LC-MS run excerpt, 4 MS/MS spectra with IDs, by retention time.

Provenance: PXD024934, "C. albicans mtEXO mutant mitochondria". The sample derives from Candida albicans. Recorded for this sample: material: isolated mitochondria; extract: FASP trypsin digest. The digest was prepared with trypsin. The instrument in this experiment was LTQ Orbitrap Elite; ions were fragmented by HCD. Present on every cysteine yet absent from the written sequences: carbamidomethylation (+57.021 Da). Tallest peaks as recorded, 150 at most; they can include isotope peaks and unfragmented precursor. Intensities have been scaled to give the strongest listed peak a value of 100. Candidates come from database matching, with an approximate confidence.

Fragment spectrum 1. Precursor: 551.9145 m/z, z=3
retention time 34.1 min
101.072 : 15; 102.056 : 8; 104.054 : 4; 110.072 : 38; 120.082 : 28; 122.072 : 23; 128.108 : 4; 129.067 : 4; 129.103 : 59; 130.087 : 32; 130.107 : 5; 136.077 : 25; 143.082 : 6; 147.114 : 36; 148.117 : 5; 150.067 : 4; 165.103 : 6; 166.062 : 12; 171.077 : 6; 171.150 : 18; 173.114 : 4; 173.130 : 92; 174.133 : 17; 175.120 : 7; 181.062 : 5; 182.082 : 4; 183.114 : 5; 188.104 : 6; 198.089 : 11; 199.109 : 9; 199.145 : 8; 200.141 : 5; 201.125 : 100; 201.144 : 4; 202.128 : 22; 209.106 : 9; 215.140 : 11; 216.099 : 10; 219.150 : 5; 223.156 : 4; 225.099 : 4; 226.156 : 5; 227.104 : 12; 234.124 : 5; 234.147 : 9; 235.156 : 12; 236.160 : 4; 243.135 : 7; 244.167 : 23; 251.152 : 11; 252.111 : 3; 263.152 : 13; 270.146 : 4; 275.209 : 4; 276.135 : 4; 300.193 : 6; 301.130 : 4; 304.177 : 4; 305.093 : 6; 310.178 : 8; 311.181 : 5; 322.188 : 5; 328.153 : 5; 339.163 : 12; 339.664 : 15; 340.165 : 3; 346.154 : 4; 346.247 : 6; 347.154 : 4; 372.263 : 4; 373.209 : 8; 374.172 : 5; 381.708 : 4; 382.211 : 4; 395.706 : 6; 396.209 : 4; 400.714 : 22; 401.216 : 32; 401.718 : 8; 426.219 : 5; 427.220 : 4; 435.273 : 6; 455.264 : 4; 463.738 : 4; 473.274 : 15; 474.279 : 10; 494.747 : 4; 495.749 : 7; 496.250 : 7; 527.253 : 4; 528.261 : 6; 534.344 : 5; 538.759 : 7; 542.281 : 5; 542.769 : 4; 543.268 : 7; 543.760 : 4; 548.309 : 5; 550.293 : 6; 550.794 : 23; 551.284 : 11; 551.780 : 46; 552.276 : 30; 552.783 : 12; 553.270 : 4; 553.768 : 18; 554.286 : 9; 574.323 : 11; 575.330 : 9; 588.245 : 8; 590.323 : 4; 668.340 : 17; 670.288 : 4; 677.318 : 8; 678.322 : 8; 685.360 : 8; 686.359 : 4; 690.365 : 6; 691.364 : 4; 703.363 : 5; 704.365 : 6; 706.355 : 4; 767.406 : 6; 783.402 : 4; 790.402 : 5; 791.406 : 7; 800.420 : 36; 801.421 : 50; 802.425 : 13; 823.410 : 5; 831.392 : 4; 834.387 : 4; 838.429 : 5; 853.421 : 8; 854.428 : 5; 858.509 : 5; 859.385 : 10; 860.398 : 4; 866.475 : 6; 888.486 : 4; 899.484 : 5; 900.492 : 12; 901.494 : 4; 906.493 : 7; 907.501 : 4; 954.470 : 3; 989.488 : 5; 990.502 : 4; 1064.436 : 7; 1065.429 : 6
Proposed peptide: NTVFQDDEDEDAKK (confidence 90%)
Theoretical neutral mass: 1652.7166 Da; Share of listed intensity explained: 15%; Residues whose order the peaks leave open: N1-T2, F4-D7, E8-D9, E10-D11
Assigned peaks: 101.07 [imm. Q]; 102.06 [imm. E]; 120.08 [imm. F]; 129.10 [y1-H2O]; 130.09 [y1-NH3]; 130.11 [y1-H2O 13C]; 147.11 [y1]; 148.12 [y1 13C]; 188.10 [a2]; 198.09 [b2-H2O]; 216.10 [b2]; 275.21 [y2]; 346.25 [y3]; 588.25 [y10-NH3++]; 590.32 [y5]; 670.29 [y11++]; 834.39 [y7]

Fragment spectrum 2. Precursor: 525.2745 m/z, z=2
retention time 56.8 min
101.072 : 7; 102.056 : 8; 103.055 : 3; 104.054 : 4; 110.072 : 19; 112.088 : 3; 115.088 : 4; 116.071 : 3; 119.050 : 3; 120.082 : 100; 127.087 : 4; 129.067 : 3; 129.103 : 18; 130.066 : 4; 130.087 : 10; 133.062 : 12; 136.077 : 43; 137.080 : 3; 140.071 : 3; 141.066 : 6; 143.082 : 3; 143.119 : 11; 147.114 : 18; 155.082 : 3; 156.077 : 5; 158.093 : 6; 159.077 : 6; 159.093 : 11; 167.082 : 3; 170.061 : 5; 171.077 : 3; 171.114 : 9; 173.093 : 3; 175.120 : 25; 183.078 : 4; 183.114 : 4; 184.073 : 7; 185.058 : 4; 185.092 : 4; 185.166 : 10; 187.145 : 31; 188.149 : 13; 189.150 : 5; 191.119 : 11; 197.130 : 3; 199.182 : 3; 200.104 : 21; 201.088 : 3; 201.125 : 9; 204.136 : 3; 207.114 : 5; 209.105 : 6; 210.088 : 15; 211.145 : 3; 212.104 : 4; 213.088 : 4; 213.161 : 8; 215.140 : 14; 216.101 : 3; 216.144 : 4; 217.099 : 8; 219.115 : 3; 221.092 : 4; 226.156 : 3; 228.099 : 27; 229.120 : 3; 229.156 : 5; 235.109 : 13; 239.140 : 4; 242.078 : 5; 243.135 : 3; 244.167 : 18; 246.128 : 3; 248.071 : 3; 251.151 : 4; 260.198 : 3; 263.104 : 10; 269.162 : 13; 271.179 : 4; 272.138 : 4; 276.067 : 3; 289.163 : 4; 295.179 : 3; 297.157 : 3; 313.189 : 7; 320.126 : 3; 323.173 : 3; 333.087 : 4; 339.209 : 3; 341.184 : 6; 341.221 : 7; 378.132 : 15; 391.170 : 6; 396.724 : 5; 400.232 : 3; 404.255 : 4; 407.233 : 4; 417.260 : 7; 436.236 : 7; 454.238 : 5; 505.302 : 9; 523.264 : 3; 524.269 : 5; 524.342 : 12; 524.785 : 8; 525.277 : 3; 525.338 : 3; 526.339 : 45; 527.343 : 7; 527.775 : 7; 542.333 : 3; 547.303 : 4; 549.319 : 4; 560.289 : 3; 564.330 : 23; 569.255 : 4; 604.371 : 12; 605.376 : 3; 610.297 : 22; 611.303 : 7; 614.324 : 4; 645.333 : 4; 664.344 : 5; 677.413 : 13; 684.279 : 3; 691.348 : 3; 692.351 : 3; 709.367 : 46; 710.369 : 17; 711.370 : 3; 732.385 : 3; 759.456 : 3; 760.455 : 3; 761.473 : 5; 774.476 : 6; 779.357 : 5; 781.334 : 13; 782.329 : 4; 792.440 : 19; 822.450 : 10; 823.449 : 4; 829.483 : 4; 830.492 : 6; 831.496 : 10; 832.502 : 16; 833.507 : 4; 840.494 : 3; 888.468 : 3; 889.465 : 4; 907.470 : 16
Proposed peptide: DCGLVTGSLK (confidence 90%)
Theoretical neutral mass: 1048.5223 Da; Share of listed intensity explained: 8%; Residues whose order the peaks leave open: D1-C2, G7-S8
Assigned peaks: 129.10 [y1-H2O]; 130.09 [y1-NH3]; 147.11 [y1]; 248.07 [a2]; 260.20 [y2]; 276.07 [b2]; 333.09 [b3]; 404.26 [y4]; 505.30 [y5]; 604.37 [y6]; 605.38 [y6 13C]; 774.48 [y8]

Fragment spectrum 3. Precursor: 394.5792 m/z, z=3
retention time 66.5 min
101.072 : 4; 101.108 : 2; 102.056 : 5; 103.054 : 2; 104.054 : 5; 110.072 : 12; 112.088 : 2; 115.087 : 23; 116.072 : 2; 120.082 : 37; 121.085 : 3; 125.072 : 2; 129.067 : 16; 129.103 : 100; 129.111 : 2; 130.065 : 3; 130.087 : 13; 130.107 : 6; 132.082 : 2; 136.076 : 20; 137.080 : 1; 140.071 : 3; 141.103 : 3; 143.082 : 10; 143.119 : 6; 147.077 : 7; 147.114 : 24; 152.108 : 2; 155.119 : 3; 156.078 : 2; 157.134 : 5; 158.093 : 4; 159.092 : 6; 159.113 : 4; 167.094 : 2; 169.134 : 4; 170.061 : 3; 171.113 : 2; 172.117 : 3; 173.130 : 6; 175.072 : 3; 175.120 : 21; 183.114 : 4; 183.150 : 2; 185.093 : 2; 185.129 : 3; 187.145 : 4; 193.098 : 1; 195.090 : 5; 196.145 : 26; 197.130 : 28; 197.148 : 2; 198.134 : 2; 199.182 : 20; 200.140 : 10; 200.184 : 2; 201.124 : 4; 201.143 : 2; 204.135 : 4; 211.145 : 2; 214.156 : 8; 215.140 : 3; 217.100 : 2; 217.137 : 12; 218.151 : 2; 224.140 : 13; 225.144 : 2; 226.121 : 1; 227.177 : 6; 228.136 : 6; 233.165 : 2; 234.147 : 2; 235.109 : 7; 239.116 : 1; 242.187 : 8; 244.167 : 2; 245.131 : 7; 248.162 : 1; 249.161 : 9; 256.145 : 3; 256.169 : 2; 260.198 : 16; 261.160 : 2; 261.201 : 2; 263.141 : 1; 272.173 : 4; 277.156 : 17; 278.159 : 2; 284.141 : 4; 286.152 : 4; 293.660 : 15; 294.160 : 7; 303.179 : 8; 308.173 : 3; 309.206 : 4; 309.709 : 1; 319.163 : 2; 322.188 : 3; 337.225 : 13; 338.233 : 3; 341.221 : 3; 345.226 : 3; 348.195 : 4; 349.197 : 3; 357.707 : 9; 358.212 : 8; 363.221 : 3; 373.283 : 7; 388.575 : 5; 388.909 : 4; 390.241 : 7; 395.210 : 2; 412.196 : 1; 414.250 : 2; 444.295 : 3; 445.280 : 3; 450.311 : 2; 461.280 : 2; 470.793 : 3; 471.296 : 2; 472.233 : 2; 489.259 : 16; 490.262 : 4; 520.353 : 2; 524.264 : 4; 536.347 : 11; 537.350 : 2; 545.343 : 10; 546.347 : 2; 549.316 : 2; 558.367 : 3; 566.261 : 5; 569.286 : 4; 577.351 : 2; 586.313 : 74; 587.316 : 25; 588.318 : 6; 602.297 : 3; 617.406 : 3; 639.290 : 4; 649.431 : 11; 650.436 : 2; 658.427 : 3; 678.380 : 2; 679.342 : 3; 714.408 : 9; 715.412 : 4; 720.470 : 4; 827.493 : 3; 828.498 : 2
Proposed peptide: QILLKPWQR (confidence 99%)
Theoretical neutral mass: 1180.7081 Da; Share of listed intensity explained: 30%; Residues whose order the peaks leave open: Q1-I2
Assigned peaks: 101.07 [a1]; 101.11 [imm. K]; 112.09 [imm. R-NH3]; 158.09 [y1-NH3]; 159.09 [imm. W]; 175.12 [y1]; 214.16 [a2]; 224.14 [b2-H2O]; 225.14 [b2-H2O 13C]; 245.13 [y3++]; 286.15 [y2-NH3]; 293.66 [y4++]; 294.16 [y4++ 13C]; 303.18 [y2]; 337.23 [b3-H2O]; 338.23 [b6-H2O++]; 357.71 [y5++]; 358.21 [y5++ 13C]; 388.58 [prec-H2O+++]; 388.91 [prec-H2O+++ 13C]; 414.25 [y6++]; 450.31 [b4-H2O]; 470.79 [y7++]; 471.30 [y7++ 13C]; 472.23 [y3-NH3]; 489.26 [y3]; 490.26 [y3 13C]; 569.29 [y4-NH3]; 586.31 [y4]; 587.32 [y4 13C]; 588.32 [y4 13C2]; 714.41 [y5]; 715.41 [y5 13C]; 827.49 [y6]; 828.50 [y6 13C]

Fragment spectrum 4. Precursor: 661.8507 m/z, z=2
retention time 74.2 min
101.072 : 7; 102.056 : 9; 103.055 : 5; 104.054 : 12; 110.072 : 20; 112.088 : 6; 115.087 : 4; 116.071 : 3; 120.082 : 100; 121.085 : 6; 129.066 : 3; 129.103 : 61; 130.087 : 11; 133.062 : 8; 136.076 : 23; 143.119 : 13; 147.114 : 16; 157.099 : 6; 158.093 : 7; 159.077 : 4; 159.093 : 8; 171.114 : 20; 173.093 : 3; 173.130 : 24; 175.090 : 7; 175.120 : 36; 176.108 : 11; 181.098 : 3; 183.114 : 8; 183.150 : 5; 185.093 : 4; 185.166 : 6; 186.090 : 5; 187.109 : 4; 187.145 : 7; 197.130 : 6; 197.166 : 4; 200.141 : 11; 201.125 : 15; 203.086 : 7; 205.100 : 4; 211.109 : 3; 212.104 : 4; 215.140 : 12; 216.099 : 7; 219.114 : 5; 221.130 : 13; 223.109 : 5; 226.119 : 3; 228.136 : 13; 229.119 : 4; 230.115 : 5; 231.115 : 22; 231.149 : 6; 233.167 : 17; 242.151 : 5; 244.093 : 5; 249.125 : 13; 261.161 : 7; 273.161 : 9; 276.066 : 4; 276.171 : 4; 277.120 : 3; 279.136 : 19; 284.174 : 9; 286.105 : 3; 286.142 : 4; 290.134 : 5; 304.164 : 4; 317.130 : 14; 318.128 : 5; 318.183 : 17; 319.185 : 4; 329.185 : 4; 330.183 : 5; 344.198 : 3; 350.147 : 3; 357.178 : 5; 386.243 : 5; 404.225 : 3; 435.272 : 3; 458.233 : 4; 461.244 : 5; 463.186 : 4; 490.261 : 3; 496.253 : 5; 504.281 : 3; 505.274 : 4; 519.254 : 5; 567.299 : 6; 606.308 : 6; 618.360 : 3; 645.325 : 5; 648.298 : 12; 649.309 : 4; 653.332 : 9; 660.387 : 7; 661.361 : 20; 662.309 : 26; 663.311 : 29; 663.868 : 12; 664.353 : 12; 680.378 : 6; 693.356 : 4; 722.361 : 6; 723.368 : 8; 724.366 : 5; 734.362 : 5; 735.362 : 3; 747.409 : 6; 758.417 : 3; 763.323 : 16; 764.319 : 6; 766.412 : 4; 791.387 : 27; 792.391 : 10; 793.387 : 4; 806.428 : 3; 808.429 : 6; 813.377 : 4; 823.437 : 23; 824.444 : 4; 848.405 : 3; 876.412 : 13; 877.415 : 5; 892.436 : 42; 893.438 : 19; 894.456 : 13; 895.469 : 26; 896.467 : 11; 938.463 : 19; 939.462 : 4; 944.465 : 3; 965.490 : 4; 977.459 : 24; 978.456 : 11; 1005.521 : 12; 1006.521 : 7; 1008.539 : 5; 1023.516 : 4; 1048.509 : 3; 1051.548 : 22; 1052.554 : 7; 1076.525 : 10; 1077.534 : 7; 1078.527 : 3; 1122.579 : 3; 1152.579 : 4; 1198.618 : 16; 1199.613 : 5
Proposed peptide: VAFITGGAGTICR (confidence 99%)
Theoretical neutral mass: 1321.6813 Da; Share of listed intensity explained: 26%; Residues whose order the peaks leave open: V1-A2, G7-A8, G9-C12
Assigned peaks: 112.09 [imm. R-NH3]; 120.08 [imm. F]; 121.09 [imm. F 13C]; 143.12 [a2]; 158.09 [y1-NH3]; 171.11 [b2]; 175.12 [y1]; 186.09 [internal GGA]; 212.10 [internal AGT-H2O]; 216.10 [internal TGG]; 230.12 [internal AGT]; 318.13 [y2-NH3]; 318.18 [b3]; 319.19 [b3 13C]; 329.19 [internal ITGG]; 606.31 [y5]; 653.33 [prec-NH3++]; 734.36 [y7]; 735.36 [y7 13C]; 791.39 [y8]; 792.39 [y8 13C]; 892.44 [y9]; 893.44 [y9 13C]; 1005.52 [y10]; 1006.52 [y10 13C]; 1152.58 [y11]
Likely interfering peptide: FTVTLDETNER/2 at m/z 662.82, with 249.13 [b2]; 304.16 [y2]; 519.25 [y4]; 648.30 [y5]; 763.32 [y6]; 876.41 [y7]; 977.46 [y8]; 1076.53 [y9]